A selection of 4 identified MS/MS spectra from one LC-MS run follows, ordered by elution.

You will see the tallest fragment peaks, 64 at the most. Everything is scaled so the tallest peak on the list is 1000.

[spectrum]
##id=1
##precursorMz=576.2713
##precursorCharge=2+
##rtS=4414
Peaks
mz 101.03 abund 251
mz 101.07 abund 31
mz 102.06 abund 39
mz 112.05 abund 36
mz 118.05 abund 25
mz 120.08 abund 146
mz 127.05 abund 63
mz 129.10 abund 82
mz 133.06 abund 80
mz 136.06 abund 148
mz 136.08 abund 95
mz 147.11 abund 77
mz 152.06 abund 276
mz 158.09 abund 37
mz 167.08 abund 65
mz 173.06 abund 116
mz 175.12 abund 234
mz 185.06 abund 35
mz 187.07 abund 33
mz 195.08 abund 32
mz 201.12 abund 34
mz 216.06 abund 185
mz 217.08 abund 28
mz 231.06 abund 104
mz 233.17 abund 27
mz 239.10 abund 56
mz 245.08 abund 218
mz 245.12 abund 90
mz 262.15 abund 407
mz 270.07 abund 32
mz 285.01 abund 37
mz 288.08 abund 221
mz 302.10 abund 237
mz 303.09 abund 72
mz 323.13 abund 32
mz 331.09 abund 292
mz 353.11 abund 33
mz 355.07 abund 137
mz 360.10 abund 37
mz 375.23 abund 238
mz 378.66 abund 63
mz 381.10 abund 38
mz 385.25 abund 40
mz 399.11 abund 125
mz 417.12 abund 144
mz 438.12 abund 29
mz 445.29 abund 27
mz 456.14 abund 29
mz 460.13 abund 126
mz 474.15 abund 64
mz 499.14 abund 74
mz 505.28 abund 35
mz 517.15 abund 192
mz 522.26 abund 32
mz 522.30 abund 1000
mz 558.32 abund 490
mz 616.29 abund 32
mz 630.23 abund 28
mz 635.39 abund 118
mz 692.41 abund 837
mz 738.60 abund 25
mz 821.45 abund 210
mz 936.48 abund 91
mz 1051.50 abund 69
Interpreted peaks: 175.12 y1+, 262.15 y2+, 375.23 y3+, 522.30 y4+, 635.39 y5+, 692.41 y6+, 821.45 y7+, 936.48 y8+, 1051.50 y9+, 101.03 b1+, 216.06 b2+, 331.09 b3+, 460.13 b4+, 517.15 b5+, 630.23 b6+, 158.09 y1-NH3+, 245.12 y2-NH3+, 505.28 y4-NH3+, 499.14 b5-H2O+, 303.09 a3+, 187.07 int(EG), 201.12 int(IS), 217.08 int(DE-CO), 231.06 int(DD), 245.08 int(DE), 302.10 int(DEG), 360.10 int(DDE), 417.12 int(DDEG), 102.06 imm(E), 120.08 imm(F)
Rank 1: [+43.0058]-GDDEGIFISR (0.99)
Calculated monoisotopic mass: 1150.5255 Da | Matched intensity: 67% | Protein: Protein scribble homolog (SCRIB, Q14160) | Organism: Homo sapiens | Order taken from the database: none

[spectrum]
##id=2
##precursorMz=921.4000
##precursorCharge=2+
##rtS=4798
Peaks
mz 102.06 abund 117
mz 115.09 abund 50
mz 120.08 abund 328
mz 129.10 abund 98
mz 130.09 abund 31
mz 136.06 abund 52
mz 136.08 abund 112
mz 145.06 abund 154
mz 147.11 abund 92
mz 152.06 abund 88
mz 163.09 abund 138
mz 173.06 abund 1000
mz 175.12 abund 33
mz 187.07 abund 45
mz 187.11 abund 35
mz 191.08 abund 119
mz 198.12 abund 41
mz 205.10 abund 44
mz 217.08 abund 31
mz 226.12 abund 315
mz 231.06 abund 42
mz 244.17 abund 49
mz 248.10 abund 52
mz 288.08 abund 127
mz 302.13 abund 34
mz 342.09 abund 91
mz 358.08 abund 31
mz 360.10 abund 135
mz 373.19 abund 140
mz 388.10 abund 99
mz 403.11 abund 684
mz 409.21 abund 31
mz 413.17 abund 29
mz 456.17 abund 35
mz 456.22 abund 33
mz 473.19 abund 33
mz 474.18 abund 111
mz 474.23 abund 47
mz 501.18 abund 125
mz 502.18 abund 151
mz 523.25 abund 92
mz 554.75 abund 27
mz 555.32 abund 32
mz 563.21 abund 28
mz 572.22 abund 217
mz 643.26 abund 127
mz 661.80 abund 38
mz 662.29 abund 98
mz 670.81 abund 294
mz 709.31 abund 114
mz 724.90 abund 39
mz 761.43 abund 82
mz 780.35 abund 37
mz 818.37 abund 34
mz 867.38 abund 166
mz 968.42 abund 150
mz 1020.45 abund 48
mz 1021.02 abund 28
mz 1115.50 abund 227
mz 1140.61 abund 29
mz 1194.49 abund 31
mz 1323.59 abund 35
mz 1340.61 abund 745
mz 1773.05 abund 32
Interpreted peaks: 147.11 y1+, 409.21 y3+, 523.25 y4+, 709.31 y6+, 780.35 y7+, 867.38 y8+, 968.42 y9+, 1115.50 y10+, 1340.61 y12+, 670.81 y12++, 173.06 b1+, 288.08 b2+, 403.11 b3+, 502.18 b4+, 129.10 y1-H2O+, 130.09 y1-NH3+, 1323.59 y12-NH3+, 661.80 y12-H2O++, 662.29 y12-NH3++, 145.06 a1+, 474.18 a4+, 187.07 int(GE), 198.12 int(PQ-CO), 226.12 int(PQ), 231.06 int(DD), 373.19 int(PQF), 474.23 int(PQFT), 102.06 imm(E), 120.08 imm(F)
Rank 1: [+43.0058]-EDDVPQFTSAGENFDK (0.99)
Calculated monoisotopic mass: 1840.7752 Da | Matched intensity: 72% | Protein: Cytosol aminopeptidase (LAP3, P28838) | Organism: Homo sapiens | Order taken from the database: P5-Q6, G11-E12, F14-D15

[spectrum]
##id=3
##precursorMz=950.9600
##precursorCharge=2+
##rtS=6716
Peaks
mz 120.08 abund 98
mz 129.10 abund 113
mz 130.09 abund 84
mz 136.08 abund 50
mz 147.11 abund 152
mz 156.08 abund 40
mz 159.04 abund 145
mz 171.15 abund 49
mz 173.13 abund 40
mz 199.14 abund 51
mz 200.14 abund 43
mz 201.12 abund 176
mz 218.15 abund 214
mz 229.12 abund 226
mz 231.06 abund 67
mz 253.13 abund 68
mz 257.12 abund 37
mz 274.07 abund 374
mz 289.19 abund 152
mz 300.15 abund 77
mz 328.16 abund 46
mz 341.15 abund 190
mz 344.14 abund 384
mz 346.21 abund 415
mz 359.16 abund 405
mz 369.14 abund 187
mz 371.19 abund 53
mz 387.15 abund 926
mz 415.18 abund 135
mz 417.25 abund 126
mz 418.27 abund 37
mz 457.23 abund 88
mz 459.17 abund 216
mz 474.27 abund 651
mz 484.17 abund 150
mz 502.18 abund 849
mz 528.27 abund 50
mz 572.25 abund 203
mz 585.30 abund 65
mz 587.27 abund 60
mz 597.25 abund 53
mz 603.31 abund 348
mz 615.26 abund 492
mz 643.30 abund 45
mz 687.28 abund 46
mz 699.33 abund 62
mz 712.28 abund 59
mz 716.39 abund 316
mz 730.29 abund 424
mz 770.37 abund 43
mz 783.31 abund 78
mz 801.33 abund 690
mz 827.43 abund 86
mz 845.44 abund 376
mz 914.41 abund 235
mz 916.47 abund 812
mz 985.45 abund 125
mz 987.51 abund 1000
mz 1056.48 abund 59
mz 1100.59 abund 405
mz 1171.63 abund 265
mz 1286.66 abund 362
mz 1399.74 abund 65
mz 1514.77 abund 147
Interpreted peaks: 147.11 y1+, 218.15 y2+, 289.19 y3+, 346.21 y4+, 417.25 y5+, 474.27 y6+, 603.31 y7+, 716.39 y8+, 845.44 y9+, 916.47 y10+, 987.51 y11+, 1100.59 y12+, 1171.63 y13+, 1286.66 y14+, 1399.74 y15+, 1514.77 y16+, 159.04 b1+, 274.07 b2+, 387.15 b3+, 502.18 b4+, 615.26 b5+, 730.29 b6+, 801.33 b7+, 914.41 b8+, 985.45 b9+, 1056.48 b10+, 129.10 y1-H2O+, 130.09 y1-NH3+, 200.14 y2-H2O+, 201.12 y2-NH3+, 585.30 y7-H2O+, 827.43 y9-H2O+, 369.14 b3-H2O+, 484.17 b4-H2O+, 597.25 b5-H2O+, 712.28 b6-H2O+, 783.31 b7-H2O+, 359.16 a3+, 587.27 a5+, 229.12 int(DI), 257.12 int(GAGA), 300.15 int(LDA), 344.14 int(DID), 371.19 int(DALA), 415.18 int(DLDA), 457.23 int(DIDL)
Rank 1: [+43.0058]-DDIDLDALAAEIEGAGAAK (0.99)
Calculated monoisotopic mass: 1899.9062 Da | Matched intensity: 90% | Protein: Eukaryotic translation initiation factor 5B (EIF5B, O60841) | Organism: Homo sapiens | Order taken from the database: none

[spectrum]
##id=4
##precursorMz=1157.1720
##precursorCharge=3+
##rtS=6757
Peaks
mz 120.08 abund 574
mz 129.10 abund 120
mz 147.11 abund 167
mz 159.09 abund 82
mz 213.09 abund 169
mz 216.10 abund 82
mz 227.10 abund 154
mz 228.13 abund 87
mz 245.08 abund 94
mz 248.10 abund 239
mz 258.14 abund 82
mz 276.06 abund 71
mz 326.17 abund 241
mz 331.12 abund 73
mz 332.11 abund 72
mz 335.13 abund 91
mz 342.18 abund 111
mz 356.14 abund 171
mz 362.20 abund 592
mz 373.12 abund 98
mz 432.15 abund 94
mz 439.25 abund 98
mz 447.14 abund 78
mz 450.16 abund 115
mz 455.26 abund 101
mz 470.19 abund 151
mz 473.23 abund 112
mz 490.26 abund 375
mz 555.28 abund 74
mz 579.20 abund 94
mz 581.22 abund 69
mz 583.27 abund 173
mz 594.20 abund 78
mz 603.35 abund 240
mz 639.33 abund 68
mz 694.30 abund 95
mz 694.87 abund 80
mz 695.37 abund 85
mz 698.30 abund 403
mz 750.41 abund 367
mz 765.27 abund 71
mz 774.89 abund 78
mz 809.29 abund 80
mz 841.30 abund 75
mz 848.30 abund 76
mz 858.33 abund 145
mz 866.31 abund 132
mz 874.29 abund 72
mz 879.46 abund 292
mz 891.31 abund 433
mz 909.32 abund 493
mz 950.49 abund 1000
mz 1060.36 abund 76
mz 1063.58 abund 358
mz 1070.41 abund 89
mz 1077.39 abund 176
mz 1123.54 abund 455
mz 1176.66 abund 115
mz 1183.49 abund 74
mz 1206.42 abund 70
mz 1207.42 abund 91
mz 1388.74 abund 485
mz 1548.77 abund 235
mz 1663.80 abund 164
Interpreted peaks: 147.11 y1+, 362.20 y3+, 490.26 y4+, 603.35 y5+, 750.41 y6+, 879.46 y7+, 950.49 y8+, 1063.58 y9+, 1176.66 y10+, 1388.74 y12+, 694.87 y12++, 1548.77 y13+, 774.89 y13++, 1663.80 y14+, 1123.54 y19++, 248.10 b2+, 335.13 b3+, 450.16 b4+, 579.20 b5+, 909.32 b8+, 129.10 y1-H2O+, 258.14 y2-NH3+, 473.23 y4-NH3+, 432.15 b4-H2O+, 891.31 b8-H2O+, 1077.39 b9-H2O+, 1206.42 b10-H2O+, 1207.42 b10-NH3+, 213.09 int(PD), 216.10 int(NT), 227.10 int(EP), 228.13 int(NL), 245.08 int(DE), 276.06 int(DC[+57.0215]), 326.17 int(PDL), 331.12 int(DNT), 332.11 int(SDE), 356.14 int(EPE), 373.12 int(DC[+57.0215]P), 439.25 int(PDLI), 447.14 int(SDED), 470.19 int(PEEN), 583.27 int(PEENL), 639.33 int(PDLIAE), 698.30 int(PEENLD), 120.08 imm(F), 159.09 imm(W), 695.37 y12++ isotope
Rank 1: [+43.0058]-GFSDEDNTWEPEENLDC[+57.0215]PDLIAEFLQSQK (0.99)
Calculated monoisotopic mass: 3468.4940 Da | Matched intensity: 88% | Protein: Chromobox protein homolog 1 (CBX1, P83916) | Organism: Homo sapiens | Order taken from the database: G1-F2, D6-T8, W9-E10, P11-L15, P18-D19, S27-Q28

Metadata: The sample was prepared from Homo sapiens. Metastatic castration resistant prostate cancer tissues obtained at rapid autopsy were profiled by phosphoproteomics and integrated with mutational and transcriptomic data to infer activated kinases and signaling networks per patient. Patient pathway profiles were compared with prostate cancer cell lines such as 22Rv1. Tissue lysis, tryptic digestion, phosphopeptide enrichment, LC-MS/MS on a Q Exactive. Sample conditions: method: Q Exactive. The sample was digested using trypsin. Dissociation method: HCD.